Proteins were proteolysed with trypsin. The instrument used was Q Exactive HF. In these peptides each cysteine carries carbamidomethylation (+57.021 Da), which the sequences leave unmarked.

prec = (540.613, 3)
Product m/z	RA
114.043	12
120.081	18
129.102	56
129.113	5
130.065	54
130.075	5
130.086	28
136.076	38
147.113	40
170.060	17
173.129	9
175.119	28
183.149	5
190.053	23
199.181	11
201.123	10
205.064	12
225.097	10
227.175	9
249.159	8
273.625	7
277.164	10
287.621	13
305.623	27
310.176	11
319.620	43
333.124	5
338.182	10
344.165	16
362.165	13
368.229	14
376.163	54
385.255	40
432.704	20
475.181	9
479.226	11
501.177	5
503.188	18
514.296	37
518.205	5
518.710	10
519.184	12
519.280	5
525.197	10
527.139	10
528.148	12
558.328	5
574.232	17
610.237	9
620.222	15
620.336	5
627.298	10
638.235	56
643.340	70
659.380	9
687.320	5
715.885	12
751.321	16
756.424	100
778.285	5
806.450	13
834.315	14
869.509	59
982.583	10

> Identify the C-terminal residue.
It is arginine (R).

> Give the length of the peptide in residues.
Residues: 13.

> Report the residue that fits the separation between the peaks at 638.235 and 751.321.
With a residue mass of 113.084, leucine or isoleucine (L/I) matches the gap of 113.086.

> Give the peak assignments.
175.12 → y1
385.26 → y3
514.30 → y4
643.34 → y5
756.42 → y6
869.51 → y7
982.58 → y8
715.89 → y12++
190.05 → b1
501.18 → b4
638.24 → b5
319.62 → b5++
751.32 → b6
376.16 → b6++
432.70 → b7++
368.23 → y3-NH3
574.23 → b5-CH4SO
620.22 → b5-H2O
687.32 → b6-CH4SO
610.24 → a5
519.28 → p-CH4SO+++
199.18 → int LL-CO
225.10 → int HS
227.18 → int LL
338.18 → int SHL
129.11 → immonium R

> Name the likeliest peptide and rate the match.
- [Acetyl]-M[Oxidation]HSSHLLLEEPIR | 99%

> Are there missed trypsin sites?
Missed cleavages: none.